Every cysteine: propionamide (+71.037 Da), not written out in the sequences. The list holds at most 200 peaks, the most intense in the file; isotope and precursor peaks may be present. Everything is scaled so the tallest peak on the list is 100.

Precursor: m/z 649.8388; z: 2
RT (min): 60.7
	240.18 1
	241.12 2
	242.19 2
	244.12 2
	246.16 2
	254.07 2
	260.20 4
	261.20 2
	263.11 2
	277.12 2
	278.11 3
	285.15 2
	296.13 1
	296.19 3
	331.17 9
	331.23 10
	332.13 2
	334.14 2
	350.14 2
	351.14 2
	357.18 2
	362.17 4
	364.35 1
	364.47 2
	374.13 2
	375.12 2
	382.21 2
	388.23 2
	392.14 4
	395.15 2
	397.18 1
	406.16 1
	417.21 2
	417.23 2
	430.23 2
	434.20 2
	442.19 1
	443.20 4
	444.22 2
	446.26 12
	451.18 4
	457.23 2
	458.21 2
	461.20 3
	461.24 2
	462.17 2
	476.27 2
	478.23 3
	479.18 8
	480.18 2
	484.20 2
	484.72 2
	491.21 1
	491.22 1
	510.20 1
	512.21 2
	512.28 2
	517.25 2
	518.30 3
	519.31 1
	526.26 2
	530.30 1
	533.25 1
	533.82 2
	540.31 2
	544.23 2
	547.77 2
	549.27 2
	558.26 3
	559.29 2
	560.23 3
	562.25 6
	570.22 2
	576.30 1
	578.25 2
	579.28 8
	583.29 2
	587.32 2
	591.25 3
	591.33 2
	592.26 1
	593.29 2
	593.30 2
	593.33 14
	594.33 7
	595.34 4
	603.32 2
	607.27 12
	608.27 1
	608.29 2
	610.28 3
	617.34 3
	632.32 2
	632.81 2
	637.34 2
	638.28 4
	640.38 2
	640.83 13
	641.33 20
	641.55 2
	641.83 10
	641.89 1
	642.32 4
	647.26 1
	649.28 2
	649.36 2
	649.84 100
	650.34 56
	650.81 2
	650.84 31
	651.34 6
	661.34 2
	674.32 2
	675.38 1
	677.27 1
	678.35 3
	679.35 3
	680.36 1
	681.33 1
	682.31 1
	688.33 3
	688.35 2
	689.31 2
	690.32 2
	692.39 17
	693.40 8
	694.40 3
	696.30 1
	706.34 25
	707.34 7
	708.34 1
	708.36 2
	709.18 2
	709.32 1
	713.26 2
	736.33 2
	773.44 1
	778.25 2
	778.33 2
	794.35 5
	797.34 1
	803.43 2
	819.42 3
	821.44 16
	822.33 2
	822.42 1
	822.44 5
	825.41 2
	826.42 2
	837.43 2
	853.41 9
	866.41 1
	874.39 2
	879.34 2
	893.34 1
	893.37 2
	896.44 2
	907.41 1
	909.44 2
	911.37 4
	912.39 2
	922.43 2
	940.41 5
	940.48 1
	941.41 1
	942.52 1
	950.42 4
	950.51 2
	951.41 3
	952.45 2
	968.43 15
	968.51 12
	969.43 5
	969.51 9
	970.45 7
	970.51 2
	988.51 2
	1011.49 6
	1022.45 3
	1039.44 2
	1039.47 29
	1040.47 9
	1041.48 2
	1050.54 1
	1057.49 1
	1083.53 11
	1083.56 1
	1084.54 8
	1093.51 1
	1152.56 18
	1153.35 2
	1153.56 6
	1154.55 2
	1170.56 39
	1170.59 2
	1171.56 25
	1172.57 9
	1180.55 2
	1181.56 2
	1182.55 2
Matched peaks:
ion	m/z
y_2-H2O	242.19
y_2	260.20
b_3	331.17
y_3	331.23
internal-SDF-H2O	332.13
internal-SDF	350.14
internal-DFE	392.14
y_4	446.26
b_4-NH3	461.20
b_4	478.23
b_8++	484.72
y_5-NH3	576.30
a_5	579.28
y_5	593.33
y_5 M+1	594.33
y_5 M+2	595.34
b_5	607.27
prec-H2O++	640.83
prec-NH3++	641.33
prec-NH3++ M+1	641.83
prec++	649.84
prec++ M+1	650.34
prec++ M+2	650.84
prec++ M+3	651.34
y_6-NH3	675.38
b_6-H2O	688.33
b_6-NH3	689.31
y_6	692.39
y_6 M+1	693.40
y_6 M+2	694.40
b_6	706.34
b_6 M+1	707.34
y_7-H2O	803.43
y_7	821.44
y_7 M+1	822.44
b_7	853.41
b_8-H2O	950.42
y_8-H2O	950.51
b_8	968.43
y_8	968.51
b_8 M+1	969.43
y_8 M+1	969.51
y_8 M+2	970.51
b_9-NH3	1022.45
b_9	1039.47
b_9 M+1	1040.47
b_9 M+2	1041.48
y_9	1083.53
y_9 M+1	1084.54
b_10	1152.56
b_10 M+1	1153.56
b_10 M+2	1154.55
y_10	1170.56
y_10 M+1	1171.56
y_10 M+2	1172.57
Best match: KSDFEVFDALK (confidence 0.99)
Modifications: none
Chemical formula: C60H91N13O19
Theoretical neutral mass: 1297.6554 Da
Matched intensity: 68%
Backbone bonds with an ion: 10 of 10
Taxon: Homo sapiens
Neutral mass: 1297.663 Da

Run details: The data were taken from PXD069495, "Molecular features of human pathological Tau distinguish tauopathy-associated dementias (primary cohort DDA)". The sample material stems from Homo sapiens. Conditions of this sample: material: cerebral cortex; clinical group: chronic traumatic encephalopathy; extract: sarkosyl-insoluble fraction. Digestion of the proteins employed trypsin. The measurements were made on timsTOF Pro.